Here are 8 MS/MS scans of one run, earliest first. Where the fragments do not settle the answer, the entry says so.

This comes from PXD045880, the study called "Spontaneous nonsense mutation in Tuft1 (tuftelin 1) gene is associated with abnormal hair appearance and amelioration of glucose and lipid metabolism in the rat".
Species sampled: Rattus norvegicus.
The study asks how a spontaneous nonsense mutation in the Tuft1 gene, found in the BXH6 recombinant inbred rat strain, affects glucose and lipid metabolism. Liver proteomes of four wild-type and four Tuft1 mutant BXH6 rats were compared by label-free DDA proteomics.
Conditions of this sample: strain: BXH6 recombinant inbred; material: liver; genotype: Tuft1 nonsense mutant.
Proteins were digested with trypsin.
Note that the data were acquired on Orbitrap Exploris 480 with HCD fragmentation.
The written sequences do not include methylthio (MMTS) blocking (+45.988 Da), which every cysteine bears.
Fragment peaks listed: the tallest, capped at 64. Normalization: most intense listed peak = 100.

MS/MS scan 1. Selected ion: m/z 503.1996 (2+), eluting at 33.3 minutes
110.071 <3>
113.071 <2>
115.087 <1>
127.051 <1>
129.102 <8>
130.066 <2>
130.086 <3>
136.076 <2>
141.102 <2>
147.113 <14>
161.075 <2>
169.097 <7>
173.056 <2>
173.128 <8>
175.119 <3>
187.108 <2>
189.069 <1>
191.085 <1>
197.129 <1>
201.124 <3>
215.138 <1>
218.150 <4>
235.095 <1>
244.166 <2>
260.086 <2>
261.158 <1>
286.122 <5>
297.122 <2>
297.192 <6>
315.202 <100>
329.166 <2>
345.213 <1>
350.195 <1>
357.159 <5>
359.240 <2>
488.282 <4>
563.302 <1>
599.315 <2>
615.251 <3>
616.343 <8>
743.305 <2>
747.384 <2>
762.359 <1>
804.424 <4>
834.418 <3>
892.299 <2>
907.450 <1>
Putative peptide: ICQGCPHR - 0.90
Elemental formula: C38H64N14O10S4
Peak labels: 110.071: Imm-H, 175.119: y(1), 235.095: a(2), 615.251: y(5), 743.305: y(6), 892.299: y(7)

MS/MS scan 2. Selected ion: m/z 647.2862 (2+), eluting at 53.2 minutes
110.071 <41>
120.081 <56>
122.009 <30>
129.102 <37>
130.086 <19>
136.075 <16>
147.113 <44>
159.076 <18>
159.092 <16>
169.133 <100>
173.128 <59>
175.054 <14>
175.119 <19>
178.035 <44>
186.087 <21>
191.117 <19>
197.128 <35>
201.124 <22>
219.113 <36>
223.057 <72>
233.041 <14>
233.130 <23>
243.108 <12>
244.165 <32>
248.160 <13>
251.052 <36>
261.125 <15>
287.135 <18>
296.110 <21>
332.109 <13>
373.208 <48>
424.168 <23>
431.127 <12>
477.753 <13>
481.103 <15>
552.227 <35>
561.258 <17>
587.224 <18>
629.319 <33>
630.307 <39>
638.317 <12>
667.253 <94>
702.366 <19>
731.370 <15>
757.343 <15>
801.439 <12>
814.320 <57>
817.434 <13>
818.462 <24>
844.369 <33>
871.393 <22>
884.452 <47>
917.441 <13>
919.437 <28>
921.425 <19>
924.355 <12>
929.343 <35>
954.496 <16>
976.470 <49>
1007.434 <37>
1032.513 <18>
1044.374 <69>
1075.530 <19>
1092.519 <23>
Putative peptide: TGQYSGIYGCAK - 0.90
Elemental formula: C55H84N14O18S2
Protein: Mitochondrial adenyl nucleotide antiporter SLC25A24 (Slc25a24, B1WC67)
Peak labels: 129.102: y(1)-H2O, 130.086: y(1)-NH3, 136.075: Imm-Y, 147.113: y(1), 159.076: b(2), 201.124: y(2)-NH3, 287.135: b(3), 424.168: y(4), 757.343: y(7), 844.369: y(8), 1007.434: y(9)

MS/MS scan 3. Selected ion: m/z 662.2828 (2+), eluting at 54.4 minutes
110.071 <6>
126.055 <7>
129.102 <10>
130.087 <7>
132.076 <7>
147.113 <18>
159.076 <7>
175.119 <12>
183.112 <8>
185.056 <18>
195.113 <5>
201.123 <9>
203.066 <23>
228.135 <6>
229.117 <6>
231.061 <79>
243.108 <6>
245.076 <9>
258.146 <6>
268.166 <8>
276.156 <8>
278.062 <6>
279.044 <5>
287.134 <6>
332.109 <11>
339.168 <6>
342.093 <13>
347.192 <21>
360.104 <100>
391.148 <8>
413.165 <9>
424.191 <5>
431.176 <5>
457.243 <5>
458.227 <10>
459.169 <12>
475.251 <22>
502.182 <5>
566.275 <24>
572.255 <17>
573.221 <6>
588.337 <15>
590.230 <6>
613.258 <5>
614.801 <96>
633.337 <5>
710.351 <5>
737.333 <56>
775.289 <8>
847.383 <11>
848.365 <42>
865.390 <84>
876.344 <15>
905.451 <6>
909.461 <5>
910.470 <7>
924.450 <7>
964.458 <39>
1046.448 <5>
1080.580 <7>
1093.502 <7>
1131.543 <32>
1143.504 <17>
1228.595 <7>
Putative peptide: DDEVQCIQAEK - 0.99
Elemental formula: C52H86N14O22S2
Peak labels: 129.102: y(1)-H2O, 130.087: y(1)-NH3, 147.113: y(1), 201.123: EV-CO internal, 203.066: a(2), 228.135: VQ internal, 229.117: EV internal, 231.061: b(2), 245.076: DE internal, 258.146: y(2)-H2O, 276.156: y(2), 278.062: QC internal, 332.109: a(3), 342.093: b(3)-H2O, 347.192: y(3), 360.104: b(3), 391.148: QCI internal, 424.191: y(7)-H2O++, 431.176: a(4), 457.243: y(4)-H2O, 458.227: y(4)-NH3, 459.169: b(4), 475.251: y(4), 588.337: y(5), 737.333: y(6), 847.383: y(7)-H2O, 848.365: y(7)-NH3, 865.390: y(7), 964.458: y(8), 1093.502: y(9)

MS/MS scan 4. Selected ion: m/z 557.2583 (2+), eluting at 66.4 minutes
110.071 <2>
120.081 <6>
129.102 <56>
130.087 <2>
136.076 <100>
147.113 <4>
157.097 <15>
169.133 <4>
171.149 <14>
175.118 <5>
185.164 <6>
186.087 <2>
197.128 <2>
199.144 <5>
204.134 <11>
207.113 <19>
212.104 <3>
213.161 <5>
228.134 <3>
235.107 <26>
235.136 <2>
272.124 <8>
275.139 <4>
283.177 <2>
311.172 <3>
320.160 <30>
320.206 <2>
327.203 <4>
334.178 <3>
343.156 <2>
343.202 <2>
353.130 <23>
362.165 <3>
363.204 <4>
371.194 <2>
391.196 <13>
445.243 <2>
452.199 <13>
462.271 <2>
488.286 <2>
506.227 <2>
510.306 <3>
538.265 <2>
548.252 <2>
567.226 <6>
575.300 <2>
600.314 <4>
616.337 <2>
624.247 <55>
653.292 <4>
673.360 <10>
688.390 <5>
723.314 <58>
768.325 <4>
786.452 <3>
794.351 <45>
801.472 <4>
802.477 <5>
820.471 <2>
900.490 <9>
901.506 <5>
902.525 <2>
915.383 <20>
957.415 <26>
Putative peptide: GVYAVGDVCGK - 0.99
Elemental formula: C47H76N12O15S2
Protein: Glutathione reductase (Gsr, P70619)
Peak labels: 129.102: a(2), 130.087: y(1)-NH3, 136.076: Imm-Y, 147.113: y(1), 157.097: b(2), 204.134: y(2), 207.113: YA-CO internal, 228.134: AVG internal, 235.107: YA internal, 272.124: VGD internal, 320.160: b(3), 334.178: VYA internal, 353.130: y(3), 362.165: y(7)++, 363.204: a(4), 371.194: VGDV internal, 391.196: b(4), 452.199: y(4), 548.252: prec-H2O++, 567.226: y(5), 624.247: y(6), 723.314: y(7), 794.351: y(8), 957.415: y(9)

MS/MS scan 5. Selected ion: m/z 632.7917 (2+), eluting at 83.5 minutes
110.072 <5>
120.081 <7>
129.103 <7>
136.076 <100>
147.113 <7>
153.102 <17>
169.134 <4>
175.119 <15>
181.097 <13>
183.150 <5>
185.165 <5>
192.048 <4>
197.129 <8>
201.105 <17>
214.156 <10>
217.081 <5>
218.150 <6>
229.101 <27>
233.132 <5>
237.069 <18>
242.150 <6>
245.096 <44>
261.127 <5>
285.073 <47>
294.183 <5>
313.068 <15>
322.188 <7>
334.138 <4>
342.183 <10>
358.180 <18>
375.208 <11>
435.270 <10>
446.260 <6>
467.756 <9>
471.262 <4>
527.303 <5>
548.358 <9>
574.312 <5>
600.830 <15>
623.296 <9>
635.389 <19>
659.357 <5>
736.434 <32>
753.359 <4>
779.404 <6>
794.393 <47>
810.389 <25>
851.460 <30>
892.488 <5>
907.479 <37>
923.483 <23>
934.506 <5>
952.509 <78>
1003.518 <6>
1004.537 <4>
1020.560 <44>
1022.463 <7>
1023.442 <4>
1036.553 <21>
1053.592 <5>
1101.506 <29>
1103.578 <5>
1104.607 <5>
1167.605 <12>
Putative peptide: YCTDTSIIFR - 0.99
Elemental formula: C55H85N13O17S2
Protein: Xaa-Pro dipeptidase (Pepd, Q5I0D7)
Peak labels: 120.081: Imm-F, 136.076: Imm-Y, 175.119: y(1), 217.081: TD internal, 285.073: a(2), 313.068: b(2), 322.188: y(2), 435.270: y(3), 467.756: y(8)-H2O++, 548.358: y(4), 635.389: y(5), 736.434: y(6), 851.460: y(7), 934.506: y(8)-H2O, 952.509: y(8), 1101.506: y(9)

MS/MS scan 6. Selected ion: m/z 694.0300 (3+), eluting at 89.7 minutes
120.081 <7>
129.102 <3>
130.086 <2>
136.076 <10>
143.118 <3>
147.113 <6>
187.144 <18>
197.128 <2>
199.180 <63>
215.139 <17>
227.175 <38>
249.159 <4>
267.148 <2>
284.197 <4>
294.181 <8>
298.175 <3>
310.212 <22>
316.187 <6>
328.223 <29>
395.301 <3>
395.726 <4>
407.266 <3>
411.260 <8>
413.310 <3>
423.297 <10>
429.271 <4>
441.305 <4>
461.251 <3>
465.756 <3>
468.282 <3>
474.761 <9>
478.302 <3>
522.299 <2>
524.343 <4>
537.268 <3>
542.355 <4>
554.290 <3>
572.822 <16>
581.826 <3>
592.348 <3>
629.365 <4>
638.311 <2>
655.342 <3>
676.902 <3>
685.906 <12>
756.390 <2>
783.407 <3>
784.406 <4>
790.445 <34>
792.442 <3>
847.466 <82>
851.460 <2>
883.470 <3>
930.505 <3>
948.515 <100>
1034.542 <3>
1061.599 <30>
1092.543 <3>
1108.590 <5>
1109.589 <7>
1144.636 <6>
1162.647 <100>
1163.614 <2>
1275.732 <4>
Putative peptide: AVQGLTQGAGYGGQFALWQK - 0.70; or another sequence or form - 0.30
Peak labels: 120.081: Imm-F, 129.102: y(1)-H2O, 130.086: y(1)-NH3, 136.076: Imm-Y, 143.118: a(2), 147.113: y(1), 461.251: y(3), 792.442: y(6), 883.470: b(10), 1034.542: y(9)

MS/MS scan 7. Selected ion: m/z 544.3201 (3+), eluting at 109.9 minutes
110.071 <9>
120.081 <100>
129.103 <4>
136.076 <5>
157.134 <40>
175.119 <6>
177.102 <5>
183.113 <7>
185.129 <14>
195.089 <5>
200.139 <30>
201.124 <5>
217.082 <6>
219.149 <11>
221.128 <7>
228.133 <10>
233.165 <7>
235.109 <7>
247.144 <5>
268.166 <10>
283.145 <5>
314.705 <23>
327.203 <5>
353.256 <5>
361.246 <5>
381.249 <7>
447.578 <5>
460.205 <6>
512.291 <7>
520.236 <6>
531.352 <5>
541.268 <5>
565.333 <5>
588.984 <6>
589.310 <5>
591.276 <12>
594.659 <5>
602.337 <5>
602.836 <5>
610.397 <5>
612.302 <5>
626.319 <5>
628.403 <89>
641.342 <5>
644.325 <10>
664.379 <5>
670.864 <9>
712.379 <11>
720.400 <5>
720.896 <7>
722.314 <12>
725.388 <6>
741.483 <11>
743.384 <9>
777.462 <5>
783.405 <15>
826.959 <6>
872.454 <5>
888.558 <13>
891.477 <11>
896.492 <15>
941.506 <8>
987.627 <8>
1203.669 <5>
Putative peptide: AISESGVVFLPGLLTK - 0.90
Elemental formula: C76H127N17O22
Protein: Liver carboxylesterase 1F (Ces1f, Q64573)
Peak labels: 120.081: Imm-F, 129.103: y(1)-H2O, 157.134: a(2), 183.113: IS-H2O internal, 185.129: b(2), 201.124: IS internal, 217.082: SE internal, 219.149: VF-CO internal, 247.144: VF internal, 268.166: LPG internal, 314.705: y(6)++, 361.246: y(3), 381.249: LPGL internal, 531.352: y(5), 610.397: y(6)-H2O, 626.319: b(7)-H2O, 628.403: y(6), 644.325: b(7), 725.388: b(8)-H2O, 741.483: y(7), 872.454: b(9)-H2O, 888.558: y(8), 987.627: y(9)

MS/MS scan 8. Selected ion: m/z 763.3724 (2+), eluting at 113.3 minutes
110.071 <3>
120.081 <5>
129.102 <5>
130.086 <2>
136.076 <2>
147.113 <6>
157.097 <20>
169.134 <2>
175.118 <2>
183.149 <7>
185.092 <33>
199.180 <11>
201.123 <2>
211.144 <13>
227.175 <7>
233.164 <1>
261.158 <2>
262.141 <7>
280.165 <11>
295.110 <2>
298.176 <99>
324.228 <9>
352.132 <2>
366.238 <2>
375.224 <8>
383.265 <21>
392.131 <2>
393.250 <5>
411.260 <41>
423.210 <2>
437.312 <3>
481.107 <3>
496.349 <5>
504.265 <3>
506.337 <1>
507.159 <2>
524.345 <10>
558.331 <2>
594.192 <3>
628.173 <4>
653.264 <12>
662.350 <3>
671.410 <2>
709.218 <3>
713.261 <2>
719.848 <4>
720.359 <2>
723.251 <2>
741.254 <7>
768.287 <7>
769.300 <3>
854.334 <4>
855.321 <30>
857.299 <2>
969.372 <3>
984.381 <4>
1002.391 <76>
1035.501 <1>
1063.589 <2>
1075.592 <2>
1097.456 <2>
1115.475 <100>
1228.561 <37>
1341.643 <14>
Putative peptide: SPLIIFSDCELDK - 0.99
Elemental formula: C67H108N14O22S2
Protein: 10-formyltetrahydrofolate dehydrogenase (Aldh1l2, A0A8I5ZRH3)
Peak labels: 120.081: Imm-F, 129.102: y(1)-H2O, 130.086: y(1)-NH3, 147.113: y(1), 157.097: a(2), 183.149: PL-CO internal, 185.092: b(2), 199.180: LI-CO internal, 211.144: PL internal, 227.175: LI internal, 233.164: IF-CO internal, 261.158: IF internal, 262.141: y(2), 280.165: b(3)-H2O, 298.176: b(3), 324.228: PLI internal, 375.224: y(3), 383.265: a(4), 392.131: CEL internal, 393.250: b(4)-H2O, 411.260: b(4), 437.312: PLII internal, 481.107: SDCE internal, 496.349: a(5), 504.265: y(4), 506.337: b(5)-H2O, 507.159: DCEL internal, 524.345: b(5), 653.264: y(5), 671.410: b(6), 719.848: y(12)++, 768.287: y(6), 855.321: y(7), 984.381: y(8)-H2O, 1002.391: y(8), 1097.456: y(9)-H2O, 1115.475: y(9), 1228.561: y(10), 1341.643: y(11)